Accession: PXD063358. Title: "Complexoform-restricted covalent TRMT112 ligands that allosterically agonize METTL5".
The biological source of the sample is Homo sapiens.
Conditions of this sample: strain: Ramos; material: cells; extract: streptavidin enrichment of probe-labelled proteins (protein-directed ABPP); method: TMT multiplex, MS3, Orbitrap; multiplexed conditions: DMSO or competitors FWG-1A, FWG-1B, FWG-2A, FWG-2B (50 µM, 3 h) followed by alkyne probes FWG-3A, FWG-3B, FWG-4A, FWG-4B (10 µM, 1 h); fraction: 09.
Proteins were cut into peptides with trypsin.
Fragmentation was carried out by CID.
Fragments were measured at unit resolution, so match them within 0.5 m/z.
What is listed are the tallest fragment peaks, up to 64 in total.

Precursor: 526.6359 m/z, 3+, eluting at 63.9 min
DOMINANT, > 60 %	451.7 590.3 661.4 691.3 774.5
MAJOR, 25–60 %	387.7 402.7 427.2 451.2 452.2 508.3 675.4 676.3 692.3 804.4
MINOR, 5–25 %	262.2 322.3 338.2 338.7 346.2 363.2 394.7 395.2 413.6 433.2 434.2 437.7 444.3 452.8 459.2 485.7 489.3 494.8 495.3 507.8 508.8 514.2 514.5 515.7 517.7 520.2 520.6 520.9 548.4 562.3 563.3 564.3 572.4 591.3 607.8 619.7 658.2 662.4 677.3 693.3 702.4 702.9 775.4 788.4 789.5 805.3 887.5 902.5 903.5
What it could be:
- [TMTpro]-ALTAIITYHDR (secure, 99%)
Molecular formula: C65[13C]7H117N17[15N]2O20; Precursor error: -2.5 ppm; Matched intensity: 48%; Backbone bonds with an ion: 7 of 10; Source protein: Glycerol-3-phosphate acyltransferase 4 (GPAT4, Q86UL3); Position in protein: 224-234; Taxon: Homo sapiens; Observed mass: 1576.886 Da; Order not fixed by the main ion series: A1-L2, T3-A4, H9-D10
Peak annotations: y(5) (691.3) | b(4) (661.4) | b(5) (774.5) | y(4) (590.3) | y(6) (804.4) | y(6)^2 (402.7) | y(5) isotope (692.3) | b(5)^2 (387.7) | y(3) (427.2) | y(8)^2 or b(7)^2 (494.8) | b(4) isotope (662.4) | y(5)^2 (346.2) | b(5) isotope (775.4) | y(6) isotope (805.3) | y(7)^2 (459.2) | b(3)-H2O (572.4) | b(10)^2 (702.4) | b(6)^2 (444.3) | y(4) isotope (591.3) | parent-H2O^3 (520.9) | b(6) (887.5) | b(2) (489.3)